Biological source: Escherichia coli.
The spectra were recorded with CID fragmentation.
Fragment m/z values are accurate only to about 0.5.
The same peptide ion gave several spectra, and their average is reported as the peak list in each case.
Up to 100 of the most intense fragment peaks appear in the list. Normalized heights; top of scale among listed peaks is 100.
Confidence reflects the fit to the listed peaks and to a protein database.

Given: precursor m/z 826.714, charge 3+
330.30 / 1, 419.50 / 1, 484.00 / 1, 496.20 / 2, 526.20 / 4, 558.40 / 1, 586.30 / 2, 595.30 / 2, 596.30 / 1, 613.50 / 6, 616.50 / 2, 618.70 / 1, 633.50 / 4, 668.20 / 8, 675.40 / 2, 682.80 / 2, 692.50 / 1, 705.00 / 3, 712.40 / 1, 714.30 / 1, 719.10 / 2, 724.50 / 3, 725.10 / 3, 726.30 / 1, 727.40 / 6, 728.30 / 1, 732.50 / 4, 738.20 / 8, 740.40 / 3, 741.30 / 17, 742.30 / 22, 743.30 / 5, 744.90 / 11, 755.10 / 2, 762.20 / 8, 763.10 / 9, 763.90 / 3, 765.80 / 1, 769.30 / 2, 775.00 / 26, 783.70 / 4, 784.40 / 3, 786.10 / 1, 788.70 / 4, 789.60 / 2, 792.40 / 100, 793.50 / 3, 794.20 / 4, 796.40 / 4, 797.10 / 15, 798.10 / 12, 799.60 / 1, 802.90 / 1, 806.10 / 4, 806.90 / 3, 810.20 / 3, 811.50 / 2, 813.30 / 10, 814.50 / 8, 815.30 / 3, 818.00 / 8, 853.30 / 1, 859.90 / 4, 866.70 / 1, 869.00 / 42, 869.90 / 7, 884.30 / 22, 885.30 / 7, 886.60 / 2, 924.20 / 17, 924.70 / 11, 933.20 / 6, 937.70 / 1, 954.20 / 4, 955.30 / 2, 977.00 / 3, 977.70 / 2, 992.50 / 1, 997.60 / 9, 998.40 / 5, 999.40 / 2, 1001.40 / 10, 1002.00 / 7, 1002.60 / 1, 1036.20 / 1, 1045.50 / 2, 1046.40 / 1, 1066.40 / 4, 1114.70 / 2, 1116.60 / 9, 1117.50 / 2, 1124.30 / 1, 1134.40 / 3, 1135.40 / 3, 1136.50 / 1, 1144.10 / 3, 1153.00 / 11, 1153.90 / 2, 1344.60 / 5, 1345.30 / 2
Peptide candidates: {"VFTEHQPDC[+57.0215]VMHLAAESHVDR": "confident"}
Mods: carbamidomethylation on C9
Formula: C105H160N32O34S2
Theoretical neutral mass: 2477.1216 Da
Intensity explained: 35%
Bonds covered: 11 of 20
Taxon: Escherichia coli
Order not fixed by the main ion series: V1-F2, T3-E4, H5-D8, C9-V10, A15-S17, V19-D20
Fragment matches:
- 526.20: y4
- 813.30: y7 +AES
- 884.30: y8 +A
- 997.60: y9 +L
- 633.50: y11²⁺ +MH
- 763.10: y13²⁺ +C[+57.0215]V
- 1001.40: y17²⁺
- 1116.60: y19²⁺ +TE
- 744.90: y19³⁺
- 1344.60: b11
- 741.30: b12²⁺ +H
- 977.00: b17²⁺
- 1045.50: b18²⁺ +H
- 1153.00: b20²⁺ +VD
- 595.30: y5-H2O
- 796.40: y7-NH3
- 742.30: y6 or b6
- 869.00: y15²⁺ or b15²⁺
- 885.30: y8 M+1
- 998.40: y9 M+1